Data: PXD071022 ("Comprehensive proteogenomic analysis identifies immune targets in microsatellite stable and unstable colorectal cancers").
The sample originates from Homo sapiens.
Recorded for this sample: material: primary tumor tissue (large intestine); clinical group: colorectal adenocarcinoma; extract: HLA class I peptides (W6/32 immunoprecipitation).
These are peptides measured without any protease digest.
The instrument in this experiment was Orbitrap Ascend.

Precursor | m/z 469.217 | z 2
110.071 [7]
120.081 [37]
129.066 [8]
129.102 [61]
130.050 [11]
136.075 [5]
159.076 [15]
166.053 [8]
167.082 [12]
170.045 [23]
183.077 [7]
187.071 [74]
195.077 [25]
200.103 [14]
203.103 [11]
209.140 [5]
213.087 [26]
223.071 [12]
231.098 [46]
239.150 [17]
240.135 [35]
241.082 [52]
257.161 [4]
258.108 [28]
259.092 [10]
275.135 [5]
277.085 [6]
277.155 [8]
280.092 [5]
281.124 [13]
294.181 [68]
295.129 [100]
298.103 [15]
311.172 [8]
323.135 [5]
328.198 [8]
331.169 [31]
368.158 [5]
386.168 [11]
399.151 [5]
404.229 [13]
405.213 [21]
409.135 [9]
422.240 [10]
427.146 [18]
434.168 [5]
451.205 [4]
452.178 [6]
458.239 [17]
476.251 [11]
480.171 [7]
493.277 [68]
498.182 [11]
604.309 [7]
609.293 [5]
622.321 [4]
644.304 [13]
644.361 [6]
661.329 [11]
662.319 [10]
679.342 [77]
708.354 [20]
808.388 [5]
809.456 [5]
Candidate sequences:
- EEGEAQKF - 99%
Mods: none
Elemental formula: C40H60N10O16
Intensity explained: 57%
Cleavages seen: 6 of 7
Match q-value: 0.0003
Protein: Antigen peptide transporter 1 (TAP1, Q03518)
Location: 383-390
Protein's organism: Homo sapiens
Fragment assignments:
mz,ion
294.181,y2
422.240,y3
493.277,y4
622.321,y5
679.342,y6
808.388,y7
259.092,b2
277.155,y2-17
404.229,y3-18
405.213,y3-17
476.251,y4-17
604.309,y5-18
661.329,y6-18
662.319,y6-17
331.169,y6-18^2+
241.082,b2-18
298.103,b3-18
427.146,b4-18
498.182,b5-18
231.098,a2
159.076,internal EG-28
187.071,internal EG
200.103,internal AQ
257.161,internal QK
258.108,internal GEA
328.198,internal AQK
386.168,internal GEAQ
120.081,imm(F)